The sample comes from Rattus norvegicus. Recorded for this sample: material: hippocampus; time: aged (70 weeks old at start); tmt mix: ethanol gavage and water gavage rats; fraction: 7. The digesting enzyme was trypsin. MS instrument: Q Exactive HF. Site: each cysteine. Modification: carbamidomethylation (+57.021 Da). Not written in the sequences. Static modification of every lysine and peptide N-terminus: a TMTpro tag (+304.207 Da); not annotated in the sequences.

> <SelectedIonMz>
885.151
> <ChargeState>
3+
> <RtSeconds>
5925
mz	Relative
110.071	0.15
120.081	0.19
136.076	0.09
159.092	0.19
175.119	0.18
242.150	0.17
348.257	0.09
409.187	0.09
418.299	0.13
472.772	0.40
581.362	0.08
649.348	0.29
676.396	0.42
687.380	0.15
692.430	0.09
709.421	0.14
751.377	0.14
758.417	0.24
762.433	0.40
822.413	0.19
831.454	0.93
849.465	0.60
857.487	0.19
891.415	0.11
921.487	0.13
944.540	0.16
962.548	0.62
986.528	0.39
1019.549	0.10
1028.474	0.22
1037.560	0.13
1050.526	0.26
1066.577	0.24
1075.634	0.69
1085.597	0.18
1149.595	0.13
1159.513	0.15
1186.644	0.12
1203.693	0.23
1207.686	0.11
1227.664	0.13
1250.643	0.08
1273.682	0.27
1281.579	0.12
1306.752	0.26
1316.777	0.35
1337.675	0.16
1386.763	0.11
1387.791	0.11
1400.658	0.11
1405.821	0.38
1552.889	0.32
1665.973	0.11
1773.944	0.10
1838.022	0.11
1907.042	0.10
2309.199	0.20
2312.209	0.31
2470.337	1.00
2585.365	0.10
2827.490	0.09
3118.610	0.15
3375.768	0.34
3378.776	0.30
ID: ESQISLLQLSTVEVATQLSM(+15.99)R [99%]
Modified residues: oxidation on M20; Elemental formula: C107[13C]7H198N28[15N]2O39S; Bonds covered: 15 of 20; From protein: Rap guanine nucleotide exchange factor 2 (Rapgef2, F1M386); Position in protein: 708-728
Identified fragments: 175.12: y1; 409.19: y3; 751.38: y6; 822.41: y7; 921.49: y8; 1050.53: y9; 1149.60: y10; 1250.64: y11; 1337.68: y12; 649.35: b3; 762.43: b4; 849.47: b5; 962.55: b6; 1075.63: b7; 1203.69: b8; 1316.78: b9; 687.38: y6-CH4SO; 758.42: y7-CH4SO; 857.49: y8-CH4SO; 986.53: y9-CH4SO; 1085.60: y10-CH4SO; 1186.64: y11-CH4SO; 1273.68: y12-CH4SO; 1386.76: y13-CH4SO; 831.45: b5-H2O; 944.54: b6-H2O